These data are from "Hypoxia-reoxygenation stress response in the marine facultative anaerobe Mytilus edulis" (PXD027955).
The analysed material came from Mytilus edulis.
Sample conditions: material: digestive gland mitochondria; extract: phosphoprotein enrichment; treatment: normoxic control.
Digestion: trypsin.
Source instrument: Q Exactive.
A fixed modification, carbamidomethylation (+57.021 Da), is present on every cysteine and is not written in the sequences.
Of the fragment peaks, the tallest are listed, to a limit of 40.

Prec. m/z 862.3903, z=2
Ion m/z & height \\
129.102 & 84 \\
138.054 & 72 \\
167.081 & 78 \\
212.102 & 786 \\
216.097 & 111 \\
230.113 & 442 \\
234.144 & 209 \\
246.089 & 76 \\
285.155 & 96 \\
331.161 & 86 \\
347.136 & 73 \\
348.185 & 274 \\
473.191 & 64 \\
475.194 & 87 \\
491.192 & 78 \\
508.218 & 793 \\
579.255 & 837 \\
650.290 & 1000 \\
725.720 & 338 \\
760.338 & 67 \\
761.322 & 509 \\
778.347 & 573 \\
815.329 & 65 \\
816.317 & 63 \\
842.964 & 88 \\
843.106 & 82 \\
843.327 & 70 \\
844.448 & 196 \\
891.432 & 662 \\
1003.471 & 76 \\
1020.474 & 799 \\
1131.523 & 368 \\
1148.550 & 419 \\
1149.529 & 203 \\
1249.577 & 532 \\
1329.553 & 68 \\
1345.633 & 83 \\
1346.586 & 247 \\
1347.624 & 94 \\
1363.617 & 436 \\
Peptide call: ASAMNTQELQAACNSK
Match probability: 0.99
Close rivals: none
Mods: only the fixed ones; Elemental formula: C67H114N22O27S2; Theoretical neutral mass: 1722.7665 Da; Precursor mass error: -0.3 ppm; Matched intensity: 79%; Cleavages seen: 11 of 15; Protein: TNFSF10 (MEDL_10422, A0A8S3QM36); Protein positions: 134-149; Protein's organism: Mytilus edulis
Marked peaks: {"y1-H2O": 129.102, "b3-H2O": 212.102, "int. NT": 216.097, "b3": 230.113, "y2": 234.144, "int. MN": 246.089, "y3-NH3": 331.161, "int. MNT": 347.136, "y3": 348.185, "b5": 475.194, "y4-NH3": 491.192, "y4": 508.218, "y5": 579.255, "y6": 650.290, "y7-H2O": 760.338, "y7-NH3": 761.322, "y7": 778.347, "b8-H2O": 815.329, "b8-NH3": 816.317, "y8": 891.432, "y9": 1020.474, "y11": 1249.577, "y12-NH3": 1346.586, "y12": 1363.617}